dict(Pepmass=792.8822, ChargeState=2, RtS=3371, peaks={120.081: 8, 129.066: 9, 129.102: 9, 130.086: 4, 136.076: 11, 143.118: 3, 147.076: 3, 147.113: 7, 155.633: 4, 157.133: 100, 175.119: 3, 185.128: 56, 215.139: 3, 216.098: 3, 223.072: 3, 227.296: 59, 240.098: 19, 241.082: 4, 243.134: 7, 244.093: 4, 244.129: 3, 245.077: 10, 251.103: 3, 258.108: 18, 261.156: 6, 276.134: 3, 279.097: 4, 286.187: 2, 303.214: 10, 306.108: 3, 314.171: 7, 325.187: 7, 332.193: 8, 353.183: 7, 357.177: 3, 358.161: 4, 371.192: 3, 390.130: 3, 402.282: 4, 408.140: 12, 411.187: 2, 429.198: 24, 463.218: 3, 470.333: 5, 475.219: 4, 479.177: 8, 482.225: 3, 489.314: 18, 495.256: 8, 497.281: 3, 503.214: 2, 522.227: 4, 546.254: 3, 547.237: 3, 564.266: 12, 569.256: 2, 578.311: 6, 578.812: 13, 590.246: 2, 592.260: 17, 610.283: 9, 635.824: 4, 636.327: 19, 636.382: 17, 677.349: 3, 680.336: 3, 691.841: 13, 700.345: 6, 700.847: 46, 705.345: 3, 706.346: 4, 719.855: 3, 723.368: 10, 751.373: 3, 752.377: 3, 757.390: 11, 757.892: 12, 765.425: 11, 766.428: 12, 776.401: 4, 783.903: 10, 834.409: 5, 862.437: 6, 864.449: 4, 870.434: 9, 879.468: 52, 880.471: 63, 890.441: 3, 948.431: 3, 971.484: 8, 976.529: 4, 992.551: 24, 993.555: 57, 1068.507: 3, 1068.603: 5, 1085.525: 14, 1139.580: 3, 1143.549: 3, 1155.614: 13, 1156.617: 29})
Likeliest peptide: EQLENTFLDYANK (firm)
Mass error: +2.0 ppm; Share of listed intensity explained: 16%; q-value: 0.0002; Neutral mass: 1583.750 Da
Peak labels: 120.081 imm. F | 129.102 y1-18 | 130.086 y1-17 | 136.076 imm. Y | 147.113 y1 | 240.098 b2-18 | 241.082 b2-17 | 244.129 y2-17 | 258.108 b2 | 261.156 y2 | 332.193 y3 | 353.183 b3-18 | 371.192 b3 | 482.225 b4-18 | 495.256 y4 | 610.283 y5 | 706.346 y6-17 | 723.368 y6 | 870.434 y7 | 971.484 y8 | 1068.507 y9-17 | 1085.525 y9
Probably co-isolated: AIEDYINEFSVRK/2 at m/z 792.41, with 185.128 b2 | 303.214 y2 | 314.171 b3 | 402.282 y3 | 429.198 b4 | 489.314 y4 | 592.260 b5 | 636.382 y5 | 705.345 b6 | 765.425 y6 | 879.468 y7 | 948.431 b8 | 992.551 y8 | 1155.614 y9

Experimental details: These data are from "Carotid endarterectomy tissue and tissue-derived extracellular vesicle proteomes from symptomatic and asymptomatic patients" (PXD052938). The sample under study is from Homo sapiens. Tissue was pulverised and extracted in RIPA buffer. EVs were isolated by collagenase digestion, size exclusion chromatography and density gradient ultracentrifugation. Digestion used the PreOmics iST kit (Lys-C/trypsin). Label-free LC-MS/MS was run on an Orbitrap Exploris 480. Enzymatic digestion was performed using trypsin. Mass spectrometer Orbitrap Exploris 480, fragmentation HCD.